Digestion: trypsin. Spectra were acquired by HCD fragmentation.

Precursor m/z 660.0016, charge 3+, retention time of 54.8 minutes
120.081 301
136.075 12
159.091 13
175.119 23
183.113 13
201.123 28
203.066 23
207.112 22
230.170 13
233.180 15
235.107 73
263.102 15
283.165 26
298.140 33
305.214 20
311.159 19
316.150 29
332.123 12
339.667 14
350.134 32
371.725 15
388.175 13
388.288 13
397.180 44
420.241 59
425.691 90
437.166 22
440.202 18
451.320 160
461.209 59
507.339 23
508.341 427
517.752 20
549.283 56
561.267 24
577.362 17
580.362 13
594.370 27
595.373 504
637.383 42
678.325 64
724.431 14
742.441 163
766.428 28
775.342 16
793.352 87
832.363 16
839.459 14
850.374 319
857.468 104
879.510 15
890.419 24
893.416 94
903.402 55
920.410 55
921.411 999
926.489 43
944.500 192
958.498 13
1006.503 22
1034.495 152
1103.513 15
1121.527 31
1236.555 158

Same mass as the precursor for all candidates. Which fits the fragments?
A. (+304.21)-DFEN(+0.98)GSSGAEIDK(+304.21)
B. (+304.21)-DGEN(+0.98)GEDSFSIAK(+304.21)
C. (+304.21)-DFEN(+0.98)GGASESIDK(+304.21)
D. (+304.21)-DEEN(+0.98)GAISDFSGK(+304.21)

D, (+304.21)-DEEN(+0.98)GAISDFSGK(+304.21). Looking at matched b and y ions, we get 3 for A, 2 for B, 2 for C and 16 for D.

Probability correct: 99%
Fragment assignments:
  120.081 immonium F
  183.113 int(IS-H2O)
  201.123 int(IS)
  203.066 int(SD)
  207.112 int(FS-CO)
  235.107 int(FS)
  263.102 int(DF)
  298.140 int(ISD-H2O)
  305.214 tag ion
  316.150 int(ISD)
  332.123 int(SDF-H2O)
  350.134 int(SDF)
  371.725 y4^2
  420.241 b1
  437.166 int(SDFS)
  451.320 y1
  508.341 y2
  549.283 b2
  577.362 y3-H2O
  595.373 y3
  678.325 b3
  724.431 y4-H2O
  742.441 y4
  775.342 b4-H2O
  793.352 b4
  832.363 b5-H2O
  839.459 y5-H2O
  850.374 b5
  857.468 y5
  893.416 a6
  903.402 b6-H2O
  921.411 b6
  926.489 y6-H2O
  944.500 y6
  1006.503 a7
  1034.495 b7
  1103.513 b8-H2O
  1121.527 b8
  1236.555 b9